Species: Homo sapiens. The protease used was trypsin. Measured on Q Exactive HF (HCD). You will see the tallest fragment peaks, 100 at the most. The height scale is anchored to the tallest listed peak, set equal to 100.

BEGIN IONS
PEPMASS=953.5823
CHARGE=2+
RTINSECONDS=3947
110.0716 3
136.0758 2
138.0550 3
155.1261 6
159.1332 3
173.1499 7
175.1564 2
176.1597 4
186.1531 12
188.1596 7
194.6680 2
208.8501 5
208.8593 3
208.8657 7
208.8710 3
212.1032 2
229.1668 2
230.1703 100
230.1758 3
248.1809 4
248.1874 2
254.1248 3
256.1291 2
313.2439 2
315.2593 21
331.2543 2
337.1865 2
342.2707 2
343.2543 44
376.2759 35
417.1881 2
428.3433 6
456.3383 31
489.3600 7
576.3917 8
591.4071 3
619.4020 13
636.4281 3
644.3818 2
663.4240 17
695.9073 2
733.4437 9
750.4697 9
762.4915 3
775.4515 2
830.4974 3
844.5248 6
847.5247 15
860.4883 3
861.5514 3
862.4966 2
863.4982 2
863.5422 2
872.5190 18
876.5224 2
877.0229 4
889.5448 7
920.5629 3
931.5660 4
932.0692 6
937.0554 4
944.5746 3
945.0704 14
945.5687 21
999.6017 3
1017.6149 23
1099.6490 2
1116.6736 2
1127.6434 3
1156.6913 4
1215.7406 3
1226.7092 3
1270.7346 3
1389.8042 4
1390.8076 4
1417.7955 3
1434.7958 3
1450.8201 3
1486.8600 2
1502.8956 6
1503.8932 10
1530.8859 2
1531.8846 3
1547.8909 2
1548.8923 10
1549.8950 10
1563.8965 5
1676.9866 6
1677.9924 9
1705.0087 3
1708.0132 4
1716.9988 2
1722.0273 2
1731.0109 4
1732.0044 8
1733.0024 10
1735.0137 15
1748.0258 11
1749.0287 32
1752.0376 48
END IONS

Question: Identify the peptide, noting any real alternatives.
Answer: [+229.1629]-LLYNRPGTVSSLK[+229.1629], probability 0.99

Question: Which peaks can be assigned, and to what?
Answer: 376.2759 y1; 489.3600 y2; 576.3917 y3; 663.4240 y4; 762.4915 y5; 863.5422 y6; 920.5629 y7; 1017.6149 y8; 644.3818 y10++; 1450.8201 y11; 1563.8965 y12; 343.2543 b1; 456.3383 b2; 619.4020 b3; 733.4437 b4; 889.5448 b5; 1417.7955 b11; 1530.8859 b12; 999.6017 y8-H2O; 1156.6913 y9-NH3; 1270.7346 y10-NH3; 872.5190 b5-NH3; 1127.6434 b8-NH3; 1226.7092 b9-NH3; 315.2593 a1; 428.3433 a2; 591.4071 a3; 861.5514 a5; 1389.8042 a11; 1502.8956 a12; 944.5746 parent-H2O++; 945.0704 parent-NH3++; 256.1291 internal PGT; 136.0758 imm(Y); 230.1703 intact tag; 945.5687 parent-NH3++ isotope; 1390.8076 a11 isotope; 1503.8932 a12 isotope; 1531.8846 b12 isotope

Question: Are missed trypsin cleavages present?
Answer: No site was missed.